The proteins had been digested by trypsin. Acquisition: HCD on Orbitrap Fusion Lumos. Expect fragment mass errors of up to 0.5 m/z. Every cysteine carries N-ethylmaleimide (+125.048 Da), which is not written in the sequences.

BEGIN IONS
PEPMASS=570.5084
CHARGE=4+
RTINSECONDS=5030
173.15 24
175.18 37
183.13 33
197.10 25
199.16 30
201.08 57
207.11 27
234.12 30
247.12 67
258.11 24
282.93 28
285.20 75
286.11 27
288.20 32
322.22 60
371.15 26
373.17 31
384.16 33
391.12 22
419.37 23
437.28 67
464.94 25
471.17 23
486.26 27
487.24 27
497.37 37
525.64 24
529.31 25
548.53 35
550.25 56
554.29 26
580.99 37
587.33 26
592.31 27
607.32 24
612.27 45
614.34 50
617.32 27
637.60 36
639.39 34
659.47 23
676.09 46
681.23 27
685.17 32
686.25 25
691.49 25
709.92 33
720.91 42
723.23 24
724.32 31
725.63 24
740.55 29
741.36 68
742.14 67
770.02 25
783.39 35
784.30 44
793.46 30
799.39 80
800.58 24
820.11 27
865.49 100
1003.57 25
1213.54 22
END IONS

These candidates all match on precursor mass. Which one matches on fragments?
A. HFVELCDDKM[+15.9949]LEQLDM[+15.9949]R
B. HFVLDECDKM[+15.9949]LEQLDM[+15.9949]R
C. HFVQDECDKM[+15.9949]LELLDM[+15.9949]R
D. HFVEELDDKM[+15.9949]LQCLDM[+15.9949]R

Final answer: B, HFVLDECDKM[+15.9949]LEQLDM[+15.9949]R.

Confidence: high, 99%
Fragment ions:
175.18  y1+ +R
322.22  y2+ +M[+15.9949]
437.28  y3+ +D
550.25  y4+ +L
770.02  y11++
285.20  b2+ +HF
384.16  b3+ +V
497.37  b4+ +L
612.27  b5+ +D
741.36  b6+ +E
371.15  b6++
865.49  b13++